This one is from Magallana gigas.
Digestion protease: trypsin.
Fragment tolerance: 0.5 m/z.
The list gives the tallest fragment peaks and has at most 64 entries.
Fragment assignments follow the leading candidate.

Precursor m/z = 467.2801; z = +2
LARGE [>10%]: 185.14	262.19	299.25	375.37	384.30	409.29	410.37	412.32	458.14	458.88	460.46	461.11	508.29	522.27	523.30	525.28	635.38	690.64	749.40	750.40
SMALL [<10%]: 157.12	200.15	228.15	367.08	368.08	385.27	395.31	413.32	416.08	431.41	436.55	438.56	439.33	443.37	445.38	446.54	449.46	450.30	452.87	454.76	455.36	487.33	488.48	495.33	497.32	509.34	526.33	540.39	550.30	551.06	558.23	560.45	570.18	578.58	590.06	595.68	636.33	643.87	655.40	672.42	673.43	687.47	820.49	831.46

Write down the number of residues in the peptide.
Number of residues: 8.

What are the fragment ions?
{"y2": 262.19, "y3": 409.29, "y4": 522.27, "y5": 635.38, "y6": 749.40, "y6++": 375.37, "y7": 820.49, "b2": 185.14, "b3": 299.25, "b4": 412.32, "b5": 525.28, "b6": 672.42, "b4-NH3": 395.31, "b5-NH3": 508.29, "b6-NH3": 655.40, "a4": 384.30, "a5": 497.32, "parent-H2O++": 458.14, "y3 M+1": 410.37, "b4 M+1": 413.32, "b5-NH3 M+1": 509.34, "y4 M+1": 523.30, "b5 M+1": 526.33, "y5 M+1": 636.33, "y6 M+1": 750.40}

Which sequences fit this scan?
LANILFSR
Certainty: 99%

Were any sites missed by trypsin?
Zero missed sites.